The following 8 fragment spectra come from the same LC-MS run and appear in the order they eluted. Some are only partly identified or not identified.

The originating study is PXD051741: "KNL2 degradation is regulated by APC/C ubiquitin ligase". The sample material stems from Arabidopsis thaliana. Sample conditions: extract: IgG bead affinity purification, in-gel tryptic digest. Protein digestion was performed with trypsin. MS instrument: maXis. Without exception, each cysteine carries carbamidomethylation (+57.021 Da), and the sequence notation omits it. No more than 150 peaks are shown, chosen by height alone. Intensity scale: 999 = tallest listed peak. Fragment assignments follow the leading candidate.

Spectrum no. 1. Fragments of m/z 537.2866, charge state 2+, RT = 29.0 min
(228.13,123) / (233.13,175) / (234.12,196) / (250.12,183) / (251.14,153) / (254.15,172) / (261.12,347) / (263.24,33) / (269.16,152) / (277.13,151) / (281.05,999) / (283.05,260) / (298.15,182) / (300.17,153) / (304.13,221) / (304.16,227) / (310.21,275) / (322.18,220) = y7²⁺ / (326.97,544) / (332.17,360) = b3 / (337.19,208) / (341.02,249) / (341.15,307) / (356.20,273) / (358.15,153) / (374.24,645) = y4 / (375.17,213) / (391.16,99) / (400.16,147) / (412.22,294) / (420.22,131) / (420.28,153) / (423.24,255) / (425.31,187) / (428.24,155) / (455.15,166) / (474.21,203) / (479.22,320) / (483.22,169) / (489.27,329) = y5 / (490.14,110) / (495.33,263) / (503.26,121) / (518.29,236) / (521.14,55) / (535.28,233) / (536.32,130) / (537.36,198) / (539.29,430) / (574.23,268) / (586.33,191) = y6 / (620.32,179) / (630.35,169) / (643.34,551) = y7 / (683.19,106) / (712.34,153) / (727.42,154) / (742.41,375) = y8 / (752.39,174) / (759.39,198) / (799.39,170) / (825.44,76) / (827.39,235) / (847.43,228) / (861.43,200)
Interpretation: IAM[+15.9949]VGPN[+0.9840]GIGK, probability 98%
Formula: C46H80N12O15S; Matched intensity: 18%; Neutral mass: 1072.559 Da; Order taken from the database: I1-M3, G8-K11

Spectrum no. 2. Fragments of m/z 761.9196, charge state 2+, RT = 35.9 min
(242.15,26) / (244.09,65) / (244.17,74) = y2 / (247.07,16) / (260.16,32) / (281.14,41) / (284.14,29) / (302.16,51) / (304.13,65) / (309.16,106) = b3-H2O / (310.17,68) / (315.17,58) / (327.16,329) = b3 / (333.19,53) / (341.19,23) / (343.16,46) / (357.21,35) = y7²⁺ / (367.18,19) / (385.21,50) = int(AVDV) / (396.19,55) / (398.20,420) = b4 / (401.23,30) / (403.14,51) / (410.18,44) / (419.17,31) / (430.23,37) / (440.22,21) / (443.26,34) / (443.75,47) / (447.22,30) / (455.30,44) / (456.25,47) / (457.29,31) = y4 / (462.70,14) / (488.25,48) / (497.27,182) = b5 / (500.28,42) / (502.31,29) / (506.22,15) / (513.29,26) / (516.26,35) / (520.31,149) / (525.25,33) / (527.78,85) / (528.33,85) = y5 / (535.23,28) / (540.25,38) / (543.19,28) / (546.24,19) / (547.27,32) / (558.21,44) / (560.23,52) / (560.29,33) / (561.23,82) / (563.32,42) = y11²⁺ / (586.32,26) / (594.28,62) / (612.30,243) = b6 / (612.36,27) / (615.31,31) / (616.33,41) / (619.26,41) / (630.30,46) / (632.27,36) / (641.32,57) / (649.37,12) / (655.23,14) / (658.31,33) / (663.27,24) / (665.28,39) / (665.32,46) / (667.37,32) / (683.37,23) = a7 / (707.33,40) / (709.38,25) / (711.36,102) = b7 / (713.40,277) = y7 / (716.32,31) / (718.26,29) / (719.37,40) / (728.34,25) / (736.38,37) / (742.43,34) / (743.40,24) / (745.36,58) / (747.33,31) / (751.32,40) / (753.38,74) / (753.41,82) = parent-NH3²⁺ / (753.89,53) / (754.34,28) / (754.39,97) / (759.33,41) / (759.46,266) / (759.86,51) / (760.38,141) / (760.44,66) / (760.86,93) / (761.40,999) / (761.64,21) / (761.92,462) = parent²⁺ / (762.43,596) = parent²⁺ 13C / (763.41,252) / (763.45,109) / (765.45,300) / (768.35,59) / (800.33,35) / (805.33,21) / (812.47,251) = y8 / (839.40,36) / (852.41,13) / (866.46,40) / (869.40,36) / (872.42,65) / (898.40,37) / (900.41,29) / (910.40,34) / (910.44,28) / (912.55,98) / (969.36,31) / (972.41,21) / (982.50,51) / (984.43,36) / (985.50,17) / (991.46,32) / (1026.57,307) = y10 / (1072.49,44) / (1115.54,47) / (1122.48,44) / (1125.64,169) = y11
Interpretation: [+42.0106]-VGQAVDVVGQAGRPK, probability 85%
Formula: C65H111N21O21; Matched intensity: 38%; Neutral mass: 1521.825 Da; Order taken from the database: V1-Q3, G9-Q10, G12-R13, P14-K15

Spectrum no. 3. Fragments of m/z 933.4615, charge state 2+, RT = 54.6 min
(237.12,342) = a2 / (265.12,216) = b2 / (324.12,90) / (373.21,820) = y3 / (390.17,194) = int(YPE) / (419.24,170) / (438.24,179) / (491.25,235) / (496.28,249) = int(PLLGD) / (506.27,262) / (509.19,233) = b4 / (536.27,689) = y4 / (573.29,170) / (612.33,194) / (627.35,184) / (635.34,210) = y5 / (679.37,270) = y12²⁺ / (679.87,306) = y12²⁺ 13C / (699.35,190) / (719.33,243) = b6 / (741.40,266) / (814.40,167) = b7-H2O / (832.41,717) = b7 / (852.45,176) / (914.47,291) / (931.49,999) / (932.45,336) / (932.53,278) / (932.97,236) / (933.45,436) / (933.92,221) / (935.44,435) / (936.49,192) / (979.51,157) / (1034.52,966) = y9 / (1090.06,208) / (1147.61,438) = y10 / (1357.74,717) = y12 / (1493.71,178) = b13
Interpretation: TYEDPLLGDVQVYPEK, probability 90%
Formula: C85H128N18O29; Matched intensity: 54%; Neutral mass: 1864.908 Da; Cleavage: one end was not made by the enzyme; Order taken from the database: T1-Y2, E3-D4, P5-L6, G8-Q11, P14-K16

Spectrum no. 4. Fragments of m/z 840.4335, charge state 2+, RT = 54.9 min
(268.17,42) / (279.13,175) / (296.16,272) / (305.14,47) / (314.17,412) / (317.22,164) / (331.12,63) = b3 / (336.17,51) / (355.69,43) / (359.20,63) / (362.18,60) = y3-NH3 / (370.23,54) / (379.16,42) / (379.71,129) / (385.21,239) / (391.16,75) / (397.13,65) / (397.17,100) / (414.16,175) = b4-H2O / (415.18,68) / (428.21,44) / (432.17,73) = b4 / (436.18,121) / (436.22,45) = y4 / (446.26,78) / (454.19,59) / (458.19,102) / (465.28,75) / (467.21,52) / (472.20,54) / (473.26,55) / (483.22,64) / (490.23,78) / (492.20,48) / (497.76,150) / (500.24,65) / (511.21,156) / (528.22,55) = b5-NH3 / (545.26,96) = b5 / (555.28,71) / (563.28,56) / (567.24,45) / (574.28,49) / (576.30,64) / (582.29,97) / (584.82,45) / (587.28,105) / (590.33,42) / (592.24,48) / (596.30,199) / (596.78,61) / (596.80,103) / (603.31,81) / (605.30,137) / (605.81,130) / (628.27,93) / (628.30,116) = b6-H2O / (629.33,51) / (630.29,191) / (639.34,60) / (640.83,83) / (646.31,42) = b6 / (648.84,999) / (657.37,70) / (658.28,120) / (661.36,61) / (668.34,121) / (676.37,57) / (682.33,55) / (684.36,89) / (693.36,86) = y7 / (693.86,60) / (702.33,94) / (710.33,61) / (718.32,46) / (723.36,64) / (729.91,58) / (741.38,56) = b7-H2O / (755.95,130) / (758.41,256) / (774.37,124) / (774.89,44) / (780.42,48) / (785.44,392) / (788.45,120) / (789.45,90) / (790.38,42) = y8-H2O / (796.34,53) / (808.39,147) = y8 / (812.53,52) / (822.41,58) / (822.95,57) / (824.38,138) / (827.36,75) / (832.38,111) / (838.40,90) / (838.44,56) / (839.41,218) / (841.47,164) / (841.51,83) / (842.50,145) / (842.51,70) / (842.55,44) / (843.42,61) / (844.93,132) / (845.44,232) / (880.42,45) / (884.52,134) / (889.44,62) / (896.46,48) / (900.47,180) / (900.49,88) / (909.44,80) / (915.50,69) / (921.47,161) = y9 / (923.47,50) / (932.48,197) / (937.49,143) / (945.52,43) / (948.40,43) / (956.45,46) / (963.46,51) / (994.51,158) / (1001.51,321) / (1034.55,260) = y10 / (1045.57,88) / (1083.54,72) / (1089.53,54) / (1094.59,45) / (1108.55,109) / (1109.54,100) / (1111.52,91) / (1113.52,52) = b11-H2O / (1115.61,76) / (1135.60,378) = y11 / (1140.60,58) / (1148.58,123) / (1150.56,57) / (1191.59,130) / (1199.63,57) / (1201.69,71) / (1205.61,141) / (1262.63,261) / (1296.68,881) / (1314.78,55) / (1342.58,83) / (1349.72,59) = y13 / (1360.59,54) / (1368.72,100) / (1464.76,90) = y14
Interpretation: TNN[+0.9840]TLTIIDSGIGMTK, probability 70%; alternatively TN[+0.9840]NTLTIIDSGIGMTK, probability 15%
Neutral mass: 1678.852 Da

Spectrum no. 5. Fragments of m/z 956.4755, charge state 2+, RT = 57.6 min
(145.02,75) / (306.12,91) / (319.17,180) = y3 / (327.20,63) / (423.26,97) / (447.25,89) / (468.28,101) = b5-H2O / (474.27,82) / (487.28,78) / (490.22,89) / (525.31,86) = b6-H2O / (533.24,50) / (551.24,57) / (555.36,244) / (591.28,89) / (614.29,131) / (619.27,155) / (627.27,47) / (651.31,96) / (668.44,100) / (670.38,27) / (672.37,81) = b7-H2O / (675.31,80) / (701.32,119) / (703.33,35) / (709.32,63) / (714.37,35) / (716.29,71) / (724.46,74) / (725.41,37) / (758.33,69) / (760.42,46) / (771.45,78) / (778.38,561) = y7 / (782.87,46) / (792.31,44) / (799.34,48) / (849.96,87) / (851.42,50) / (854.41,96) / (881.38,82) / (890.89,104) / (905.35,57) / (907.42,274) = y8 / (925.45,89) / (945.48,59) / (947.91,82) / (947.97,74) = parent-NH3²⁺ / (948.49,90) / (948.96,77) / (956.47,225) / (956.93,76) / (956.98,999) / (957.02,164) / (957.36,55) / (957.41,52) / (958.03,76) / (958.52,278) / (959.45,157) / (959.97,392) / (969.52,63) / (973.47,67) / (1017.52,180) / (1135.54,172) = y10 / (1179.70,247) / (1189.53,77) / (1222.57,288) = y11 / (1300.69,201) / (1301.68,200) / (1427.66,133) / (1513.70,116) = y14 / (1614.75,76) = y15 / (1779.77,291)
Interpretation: ALLTSGFSLDEPNTFGSR, probability 90%
Formula: C84H130N22O29; Matched intensity: 22%; Neutral mass: 1910.936 Da; Cleavage: one end was not made by the enzyme; Order taken from the database: A1-L3, S5-F7, L9-D10, P12-F15, G16-R18

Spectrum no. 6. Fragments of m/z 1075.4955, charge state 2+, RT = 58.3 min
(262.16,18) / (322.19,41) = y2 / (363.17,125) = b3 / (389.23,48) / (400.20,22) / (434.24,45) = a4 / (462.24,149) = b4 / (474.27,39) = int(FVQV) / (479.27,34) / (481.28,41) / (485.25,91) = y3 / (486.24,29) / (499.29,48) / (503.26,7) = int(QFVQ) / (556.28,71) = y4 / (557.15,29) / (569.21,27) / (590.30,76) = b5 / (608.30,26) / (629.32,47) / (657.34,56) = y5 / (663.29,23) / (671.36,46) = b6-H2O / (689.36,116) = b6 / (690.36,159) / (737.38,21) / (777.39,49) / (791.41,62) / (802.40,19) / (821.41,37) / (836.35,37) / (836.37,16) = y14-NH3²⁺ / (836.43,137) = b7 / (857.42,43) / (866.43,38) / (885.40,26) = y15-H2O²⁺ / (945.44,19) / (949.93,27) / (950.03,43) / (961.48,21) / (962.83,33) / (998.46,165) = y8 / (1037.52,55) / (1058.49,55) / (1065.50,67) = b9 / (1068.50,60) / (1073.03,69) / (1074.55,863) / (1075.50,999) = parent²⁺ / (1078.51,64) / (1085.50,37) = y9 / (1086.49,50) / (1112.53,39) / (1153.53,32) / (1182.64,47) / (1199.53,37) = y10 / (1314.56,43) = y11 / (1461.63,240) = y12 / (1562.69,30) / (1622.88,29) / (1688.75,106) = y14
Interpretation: SQFVQVFN[+0.9840]NSPDETAYFR, probability 95%; alternatively SQFVQVFNN[+0.9840]SPDETAYFR, probability 5%
Formula: C97H136N24O32; Matched intensity: 53%; Neutral mass: 2148.976 Da; Order taken from the database: S1-F3, P11-E13, F17-R18

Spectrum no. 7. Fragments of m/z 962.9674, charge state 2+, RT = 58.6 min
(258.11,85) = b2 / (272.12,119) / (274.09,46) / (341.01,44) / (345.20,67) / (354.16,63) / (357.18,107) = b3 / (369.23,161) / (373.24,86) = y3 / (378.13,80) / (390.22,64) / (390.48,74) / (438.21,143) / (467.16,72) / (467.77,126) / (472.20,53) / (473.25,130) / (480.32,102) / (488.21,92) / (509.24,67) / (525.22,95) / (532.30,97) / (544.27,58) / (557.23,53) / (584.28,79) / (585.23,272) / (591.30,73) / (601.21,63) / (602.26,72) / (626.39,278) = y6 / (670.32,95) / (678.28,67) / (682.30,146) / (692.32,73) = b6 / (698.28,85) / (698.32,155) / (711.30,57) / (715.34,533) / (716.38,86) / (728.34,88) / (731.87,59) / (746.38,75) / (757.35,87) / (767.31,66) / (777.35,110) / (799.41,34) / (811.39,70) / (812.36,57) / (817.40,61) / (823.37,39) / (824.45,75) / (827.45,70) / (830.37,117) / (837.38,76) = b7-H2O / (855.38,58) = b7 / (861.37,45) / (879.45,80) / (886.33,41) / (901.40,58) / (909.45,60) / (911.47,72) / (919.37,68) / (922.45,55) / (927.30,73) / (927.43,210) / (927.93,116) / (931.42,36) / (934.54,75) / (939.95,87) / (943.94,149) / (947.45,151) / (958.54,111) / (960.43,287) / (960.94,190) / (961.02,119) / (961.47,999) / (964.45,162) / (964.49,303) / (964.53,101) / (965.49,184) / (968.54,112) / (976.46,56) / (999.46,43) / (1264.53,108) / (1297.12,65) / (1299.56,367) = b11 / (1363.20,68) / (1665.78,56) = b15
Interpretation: EQVFSTYSDNQPGVLIQ, probability 75%
Neutral mass: 1923.920 Da

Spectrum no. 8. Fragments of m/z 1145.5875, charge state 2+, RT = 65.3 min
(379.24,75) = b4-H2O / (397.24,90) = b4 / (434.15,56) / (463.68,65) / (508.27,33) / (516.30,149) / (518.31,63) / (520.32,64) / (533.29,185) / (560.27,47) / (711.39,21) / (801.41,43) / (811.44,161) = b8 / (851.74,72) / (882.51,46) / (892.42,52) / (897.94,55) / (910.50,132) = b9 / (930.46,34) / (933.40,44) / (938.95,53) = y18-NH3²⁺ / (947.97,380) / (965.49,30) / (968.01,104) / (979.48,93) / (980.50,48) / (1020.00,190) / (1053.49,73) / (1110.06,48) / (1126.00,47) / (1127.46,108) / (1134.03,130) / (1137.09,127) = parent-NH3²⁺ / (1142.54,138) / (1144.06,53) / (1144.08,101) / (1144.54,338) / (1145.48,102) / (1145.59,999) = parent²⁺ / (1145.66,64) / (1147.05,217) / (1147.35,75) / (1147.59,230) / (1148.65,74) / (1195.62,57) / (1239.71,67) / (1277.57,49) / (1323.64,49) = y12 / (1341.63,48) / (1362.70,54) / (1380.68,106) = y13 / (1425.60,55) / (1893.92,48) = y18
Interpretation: [+26.0157]-LIGSPPGYVGYTEGGQLTEAVR, probability 40%
Neutral mass: 2289.160 Da